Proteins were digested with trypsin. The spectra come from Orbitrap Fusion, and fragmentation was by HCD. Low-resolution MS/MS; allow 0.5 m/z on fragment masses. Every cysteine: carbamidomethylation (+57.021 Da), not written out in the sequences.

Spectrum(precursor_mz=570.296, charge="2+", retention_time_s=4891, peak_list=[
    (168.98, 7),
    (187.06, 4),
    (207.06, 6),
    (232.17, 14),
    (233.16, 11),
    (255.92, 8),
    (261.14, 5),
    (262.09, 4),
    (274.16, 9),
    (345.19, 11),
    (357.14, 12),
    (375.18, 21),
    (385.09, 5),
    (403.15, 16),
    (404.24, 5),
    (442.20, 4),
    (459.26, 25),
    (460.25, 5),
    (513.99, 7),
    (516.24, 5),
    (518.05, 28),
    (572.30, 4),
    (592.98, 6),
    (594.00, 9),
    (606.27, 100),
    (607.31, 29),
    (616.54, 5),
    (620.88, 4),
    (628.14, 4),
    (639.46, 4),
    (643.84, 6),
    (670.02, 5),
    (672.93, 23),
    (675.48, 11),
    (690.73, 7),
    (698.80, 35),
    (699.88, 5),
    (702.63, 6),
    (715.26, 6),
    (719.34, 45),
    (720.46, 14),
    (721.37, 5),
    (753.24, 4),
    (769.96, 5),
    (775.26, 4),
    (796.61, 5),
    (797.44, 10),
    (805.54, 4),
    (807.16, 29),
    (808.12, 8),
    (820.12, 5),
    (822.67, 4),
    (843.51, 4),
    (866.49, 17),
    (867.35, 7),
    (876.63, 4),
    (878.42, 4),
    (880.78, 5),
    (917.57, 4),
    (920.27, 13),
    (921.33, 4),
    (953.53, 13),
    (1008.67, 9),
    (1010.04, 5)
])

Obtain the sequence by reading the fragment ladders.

Since the precursor at m/z 570.296 has charge 2+, its neutral mass is 1138.577 Da.

Starting from water plus a proton (19.018), the y series reads from the C-terminus:
y2 232.17: +213.15 = a gap that may be G + R, or N + V (this step gives no order)
y3 345.19: +113.02 = L/I
y4 459.26: +114.07 = N
y5 606.27: +147.01 = F
y6 719.34: +113.07 = L/I
y7 866.49: +147.15 = F
y8 953.53: +87.04 = S
Difference between MH+ and the last y ion: 186.05 = a gap that may be W, or A + D, or E + G, or S + V (this step gives no order)

Beginning at a proton (1.007), read the b ions from the N-terminus:
b? 187.06: +186.05 = a gap that may be W, or A + D, or E + G, or S + V (this step gives no order)
b? 274.16: +87.10 = S

Combined: {186.05}SFLFNL{213.15}. These steps give only the mass of each gap. Any L could be I.

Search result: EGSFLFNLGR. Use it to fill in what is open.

Gap 186.05 -> EG (186.064)
Gap 213.15 -> GR (213.123)
Whole peptide: calculated 1138.577 Da, measured 1138.577.

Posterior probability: 99%
Marked peaks: 168.98 = b2-H2O, 187.06 = b2, 232.17 = y2, 274.16 = b3, 345.19 = y3, 403.15 = b4-H2O, 404.24 = b4-H2O iso1, 442.20 = y4-NH3, 459.26 = y4, 460.25 = y4 iso1, 516.24 = b5-H2O, 606.27 = y5, 607.31 = y5 iso1, 719.34 = y6, 720.46 = y6 iso1, 866.49 = y7, 867.35 = y7 iso1, 953.53 = y8